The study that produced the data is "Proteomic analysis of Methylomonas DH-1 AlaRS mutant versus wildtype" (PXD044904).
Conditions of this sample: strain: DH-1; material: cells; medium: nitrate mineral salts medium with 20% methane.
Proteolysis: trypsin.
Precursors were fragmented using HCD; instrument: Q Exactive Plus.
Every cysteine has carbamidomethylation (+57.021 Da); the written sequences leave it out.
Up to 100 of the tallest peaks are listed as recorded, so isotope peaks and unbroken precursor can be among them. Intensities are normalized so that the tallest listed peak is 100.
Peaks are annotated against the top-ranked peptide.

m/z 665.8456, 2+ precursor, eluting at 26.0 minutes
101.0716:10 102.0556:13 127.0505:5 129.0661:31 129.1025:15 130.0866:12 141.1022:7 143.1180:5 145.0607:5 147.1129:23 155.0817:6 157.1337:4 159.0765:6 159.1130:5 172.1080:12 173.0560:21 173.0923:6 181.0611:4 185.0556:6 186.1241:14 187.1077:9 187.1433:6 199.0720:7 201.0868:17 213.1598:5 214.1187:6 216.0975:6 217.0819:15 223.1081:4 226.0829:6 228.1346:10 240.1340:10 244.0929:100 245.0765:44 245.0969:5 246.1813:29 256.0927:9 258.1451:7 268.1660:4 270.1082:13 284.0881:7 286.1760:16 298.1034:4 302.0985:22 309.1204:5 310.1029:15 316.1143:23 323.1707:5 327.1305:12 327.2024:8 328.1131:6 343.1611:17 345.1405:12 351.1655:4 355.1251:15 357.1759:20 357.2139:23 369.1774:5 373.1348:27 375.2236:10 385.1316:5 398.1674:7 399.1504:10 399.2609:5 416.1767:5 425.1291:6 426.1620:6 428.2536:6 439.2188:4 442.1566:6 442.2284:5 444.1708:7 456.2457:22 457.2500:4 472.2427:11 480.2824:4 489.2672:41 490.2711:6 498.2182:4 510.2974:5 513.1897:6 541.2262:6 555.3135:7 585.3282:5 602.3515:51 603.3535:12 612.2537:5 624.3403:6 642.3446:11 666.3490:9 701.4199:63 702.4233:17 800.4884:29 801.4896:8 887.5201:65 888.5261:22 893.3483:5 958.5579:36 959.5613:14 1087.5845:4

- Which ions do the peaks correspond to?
  - y1, 147.1129
- y2, 246.1813
- y3, 375.2236
- y4, 489.2672
- y5, 602.3515
- y6, 701.4199
- y7, 800.4884
- y8, 887.5201
- y9, 958.5579
- b2, 129.0661
- b3, 244.0929
- b4, 373.1348
- b5, 444.1708
- y1-H2O, 129.1025
- y1-NH3, 130.0866
- y3-H2O, 357.2139
- y4-NH3, 472.2427
- y5-NH3, 585.3282
- b3-H2O, 226.0829
- b4-H2O, 355.1251
- b5-H2O, 426.1620
- b6-H2O, 513.1897
- a2, 101.0716
- a3, 216.0975
- a4, 345.1405
- a5, 416.1767
- GD-CO internal, 145.0607
- AS internal, 159.0765
- SV-CO internal, 159.1130
- GD internal, 173.0560
- EA-CO internal, 173.0923
- SV internal, 187.1077
- EA internal, 201.0868
- VL internal, 213.1598
- DE-CO internal, 217.0819
- LN internal, 228.1346
- ASV-H2O internal, 240.1340
- DE internal, 245.0765
- ASV internal, 258.1451
- SVV-H2O internal, 268.1660
- GDE-H2O internal, 284.0881
- SVV internal, 286.1760
- DEA-H2O internal, 298.1034
- GDE internal, 302.0985
- DEA internal, 316.1143
- VLN internal, 327.2024
- NEV internal, 343.1611
- LNE internal, 357.1759
- SVVL internal, 399.2609
- VLNE internal, 456.2457
- imm. E, 102.0556
- b3 iso1, 245.0969
- VLNE internal iso1, 457.2500
- y4 iso1, 490.2711
- y5 iso1, 603.3535
- y6 iso1, 702.4233
- y7 iso1, 801.4896
- y8 iso1, 888.5261
- y9 iso1, 959.5613

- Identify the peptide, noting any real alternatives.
  AGDEASVVLNEVK
ID confidence: confident

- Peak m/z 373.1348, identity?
  The signal at m/z 373.1348 corresponds to b4, namely the first 4 residues (AGDE), charge 1+.

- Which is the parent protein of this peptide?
  Chaperonin GroEL (groEL, A0ABY2CK96, Methylomonas methanica), residues 458 to 470; it is shared, with other genes numbering 1.